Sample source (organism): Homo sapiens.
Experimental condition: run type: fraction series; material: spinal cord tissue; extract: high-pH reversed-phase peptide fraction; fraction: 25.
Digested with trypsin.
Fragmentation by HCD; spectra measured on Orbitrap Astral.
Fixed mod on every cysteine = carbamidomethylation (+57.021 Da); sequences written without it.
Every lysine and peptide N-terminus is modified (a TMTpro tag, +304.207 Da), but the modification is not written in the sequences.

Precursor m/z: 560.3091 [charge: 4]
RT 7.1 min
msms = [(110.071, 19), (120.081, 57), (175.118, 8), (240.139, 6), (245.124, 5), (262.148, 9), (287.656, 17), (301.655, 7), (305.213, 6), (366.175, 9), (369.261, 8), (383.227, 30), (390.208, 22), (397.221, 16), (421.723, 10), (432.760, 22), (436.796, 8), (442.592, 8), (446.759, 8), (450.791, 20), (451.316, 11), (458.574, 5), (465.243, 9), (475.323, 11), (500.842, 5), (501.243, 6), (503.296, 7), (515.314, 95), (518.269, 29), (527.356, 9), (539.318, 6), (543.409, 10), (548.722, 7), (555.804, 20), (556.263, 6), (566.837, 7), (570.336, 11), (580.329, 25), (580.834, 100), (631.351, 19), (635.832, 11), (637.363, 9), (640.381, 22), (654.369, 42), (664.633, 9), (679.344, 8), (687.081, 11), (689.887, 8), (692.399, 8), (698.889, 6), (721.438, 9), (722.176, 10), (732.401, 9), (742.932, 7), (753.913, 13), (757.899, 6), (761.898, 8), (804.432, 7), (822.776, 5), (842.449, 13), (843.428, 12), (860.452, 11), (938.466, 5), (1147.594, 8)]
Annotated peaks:
175.12  y1 +R
262.15  y2 +S
390.21  y3 +Q
518.27  y4 +Q
631.35  y5 +L
732.40  y6 +T
860.45  y7 +Q
369.26  b1^2+ +K
450.79  b2^2+ +Y
515.31  b3^2+ +E
580.83  b4^2+ +M
654.37  b5^2+ +F
689.89  b6^2+ +A
753.91  b7^2+ +Q
804.43  b8^2+ +T
245.12  y2-NH3
501.24  y4-NH3
842.45  y7-H2O
843.43  y7-NH3
421.72  y7-H2O^2+
555.80  parent-H2O^4+
120.08  F immonium
305.21  intact tag
Call: KYEMFAQTLQQSR, 0.99
PTMs: only the fixed ones; Theoretical neutral mass: 2237.2124 Da; Error: -2.3 ppm; Intensity explained: 56%; Backbone bonds with an ion: 12 of 12; Protein: Transitional endoplasmic reticulum ATPase (VCP, P55072); Location: 754-766; Organism: Homo sapiens; Neutral mass: 2237.207 Da